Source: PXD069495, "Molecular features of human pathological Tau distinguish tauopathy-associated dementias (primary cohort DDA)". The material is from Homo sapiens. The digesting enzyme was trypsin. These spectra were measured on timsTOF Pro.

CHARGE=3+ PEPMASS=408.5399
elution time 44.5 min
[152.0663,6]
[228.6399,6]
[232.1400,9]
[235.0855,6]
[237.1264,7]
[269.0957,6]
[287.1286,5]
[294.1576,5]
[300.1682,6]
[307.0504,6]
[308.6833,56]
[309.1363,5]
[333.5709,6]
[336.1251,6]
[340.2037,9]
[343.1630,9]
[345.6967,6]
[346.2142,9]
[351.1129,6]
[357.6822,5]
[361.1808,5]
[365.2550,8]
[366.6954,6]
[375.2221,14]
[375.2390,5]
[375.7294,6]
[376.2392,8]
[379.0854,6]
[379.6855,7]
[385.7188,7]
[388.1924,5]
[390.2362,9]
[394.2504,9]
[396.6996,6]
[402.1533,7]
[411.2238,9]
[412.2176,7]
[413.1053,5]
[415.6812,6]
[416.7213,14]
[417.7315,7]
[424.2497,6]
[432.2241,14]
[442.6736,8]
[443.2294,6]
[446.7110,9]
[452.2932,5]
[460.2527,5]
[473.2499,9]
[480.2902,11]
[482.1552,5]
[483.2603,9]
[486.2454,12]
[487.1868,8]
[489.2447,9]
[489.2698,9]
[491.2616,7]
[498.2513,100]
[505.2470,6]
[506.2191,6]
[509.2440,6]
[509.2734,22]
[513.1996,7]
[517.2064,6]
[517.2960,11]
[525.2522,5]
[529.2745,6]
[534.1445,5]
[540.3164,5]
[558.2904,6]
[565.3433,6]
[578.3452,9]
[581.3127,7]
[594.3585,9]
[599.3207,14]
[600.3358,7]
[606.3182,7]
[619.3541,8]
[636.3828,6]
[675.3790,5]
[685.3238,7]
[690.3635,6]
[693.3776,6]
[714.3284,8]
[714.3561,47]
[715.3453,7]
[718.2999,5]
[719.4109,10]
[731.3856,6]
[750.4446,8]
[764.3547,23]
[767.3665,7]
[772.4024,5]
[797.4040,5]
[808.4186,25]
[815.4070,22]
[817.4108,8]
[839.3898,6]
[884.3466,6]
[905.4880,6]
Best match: DLYTDLRDGR
Match confidence: confident, 99%
Bond coverage: 6 of 9 | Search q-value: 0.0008 | Peptide ends: one end was not made by the enzyme
Peak annotations: 232.1400 y2; 300.1682 y5-NH3++; 308.6833 y5++; 357.6822 y6-NH3++; 416.7213 y7++; 486.2454 y4-NH3; 489.2447 y8-H2O++; 498.2513 y8++; 525.2522 b9++; 599.3207 y5-NH3; 714.3561 y6-NH3; 731.3856 y6; 815.4070 y7-NH3